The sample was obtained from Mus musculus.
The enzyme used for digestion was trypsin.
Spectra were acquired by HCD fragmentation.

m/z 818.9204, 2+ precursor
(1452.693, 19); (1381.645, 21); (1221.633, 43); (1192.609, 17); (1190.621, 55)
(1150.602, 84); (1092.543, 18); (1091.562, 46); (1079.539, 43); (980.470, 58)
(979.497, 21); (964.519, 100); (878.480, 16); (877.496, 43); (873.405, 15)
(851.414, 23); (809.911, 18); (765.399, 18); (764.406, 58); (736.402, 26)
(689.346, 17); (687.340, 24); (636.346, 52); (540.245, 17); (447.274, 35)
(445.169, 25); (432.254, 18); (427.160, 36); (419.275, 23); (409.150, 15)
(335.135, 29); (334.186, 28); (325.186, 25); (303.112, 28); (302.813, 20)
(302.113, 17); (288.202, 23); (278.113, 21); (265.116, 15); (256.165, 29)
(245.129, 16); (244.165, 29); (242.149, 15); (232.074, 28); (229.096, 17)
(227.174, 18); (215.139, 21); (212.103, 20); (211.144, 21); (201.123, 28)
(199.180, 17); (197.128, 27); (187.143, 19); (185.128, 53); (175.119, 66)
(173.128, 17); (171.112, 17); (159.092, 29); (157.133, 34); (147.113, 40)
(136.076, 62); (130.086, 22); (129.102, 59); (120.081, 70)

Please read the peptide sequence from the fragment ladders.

Precursor m/z = 818.9204, charge = 2+, neutral mass = 1635.826 Da.

We read the y series from the C-terminus, starting from water plus a proton (19.018):
y1 175.119: +156.101 = R
y2 288.202: +113.083 = L/I
y4 432.254: +144.052 = a gap that fits G + S (order open)
y6 636.346: +204.092 = a gap that fits F + G (order open)
y7 764.406: +128.060 = Q
y8 877.496: +113.090 = L/I
y9 964.519: +87.023 = S
y10 1150.602: +186.083 = W
y11 1221.633: +71.031 = A
y13 1452.693: +231.060 = a gap that fits A + C(+57.02) (order open)
How far from the last y ion to MH+? 184.14 = a gap that fits A + L/I (order open)

b series, read from the N-terminus, beginning at a proton (1.007):
b2 185.128: +184.121 = a gap that fits A + L/I (order open)
b3 256.165: +71.037 = A

Joining the ladders at b 256.165 and y 1221.633: 160.04 = C(+57.02)

What the steps support is [184.121]AC(cam)AWSLQ[204.092][144.052]LR; they leave the rest open. Read L as L or I.

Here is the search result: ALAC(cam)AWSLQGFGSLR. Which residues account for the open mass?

- AL: calculated 184.121, observed 184.121
- GF: calculated 204.090, observed 204.092
- GS: calculated 144.053, observed 144.052
Calculated mass 1635.819 Da; observed 1635.826 Da.

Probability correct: 99%
Labelled peaks:
m/z 120.081: immonium F
m/z 157.133: a2
m/z 159.092: immonium W
m/z 175.119: y1
m/z 185.128: b2
m/z 256.165: b3
m/z 288.202: y2
m/z 303.112: internal-AC(cam)A
m/z 432.254: y4
m/z 636.346: y6
m/z 764.406: y7
m/z 809.911: precursor-H2O++
m/z 877.496: y8
m/z 964.519: y9
m/z 1150.602: y10
m/z 1221.633: y11
m/z 1452.693: y13